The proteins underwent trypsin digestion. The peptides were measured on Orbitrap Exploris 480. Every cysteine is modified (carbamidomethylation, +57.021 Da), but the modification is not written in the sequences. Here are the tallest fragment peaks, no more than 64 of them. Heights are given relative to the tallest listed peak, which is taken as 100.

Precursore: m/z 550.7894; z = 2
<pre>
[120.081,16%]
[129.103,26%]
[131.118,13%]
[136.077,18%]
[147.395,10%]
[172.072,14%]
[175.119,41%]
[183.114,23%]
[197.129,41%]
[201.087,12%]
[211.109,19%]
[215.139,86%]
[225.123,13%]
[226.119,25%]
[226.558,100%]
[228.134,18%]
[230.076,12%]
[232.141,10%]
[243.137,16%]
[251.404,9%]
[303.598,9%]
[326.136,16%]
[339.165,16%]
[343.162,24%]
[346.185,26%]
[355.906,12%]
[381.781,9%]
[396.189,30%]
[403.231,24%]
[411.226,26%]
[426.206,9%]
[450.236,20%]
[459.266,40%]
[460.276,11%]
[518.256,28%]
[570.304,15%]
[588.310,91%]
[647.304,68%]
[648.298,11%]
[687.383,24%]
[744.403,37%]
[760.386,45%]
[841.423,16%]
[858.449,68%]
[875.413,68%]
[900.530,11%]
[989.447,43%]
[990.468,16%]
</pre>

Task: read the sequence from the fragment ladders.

The neutral mass is 1099.564 Da for the 2+ precursor at m/z 550.7894.

With water plus a proton (19.018) as the starting point, the y ladder from the C-terminus reads:
y1 175.119: +156.101 = R
y2 232.141: +57.022 = G
y3 346.185: +114.044 = N
y4 459.266: +113.081 = L/I
y5 588.310: +129.044 = E
y6 687.383: +99.073 = V
y7 744.403: +57.020 = G
y8 858.449: +114.046 = N
From the last y ion to the whole peptide (MH+): 242.12 = a gap that fits E + L/I, or K + N (order open)

Result: [gap 242.12]NGVELNGR, incomplete where a mass is shown. I and L are not distinguished.

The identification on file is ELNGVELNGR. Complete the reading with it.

242.12: EL, 242.127 by calculation
The whole peptide comes to 1099.562 Da, against 1099.564 measured.

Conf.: confident, 99%
What each peak is: 175.119 -> y1, 215.139 -> a2, 225.123 -> b2-H2O, 232.141 -> y2, 243.137 -> b2, 339.165 -> b3-H2O, 346.185 -> y3, 396.189 -> b4-H2O, 459.266 -> y4, 570.304 -> y5-H2O, 588.310 -> y5, 687.383 -> y6, 744.403 -> y7, 841.423 -> y8-NH3, 858.449 -> y8
Looks chimeric with: LNDIEDVER, charge 2, m/z 551.77; its peaks: 228.134 -> b2, 343.162 -> b3, 403.231 -> y3, 518.256 -> y4, 647.304 -> y5, 760.386 -> y6, 875.413 -> y7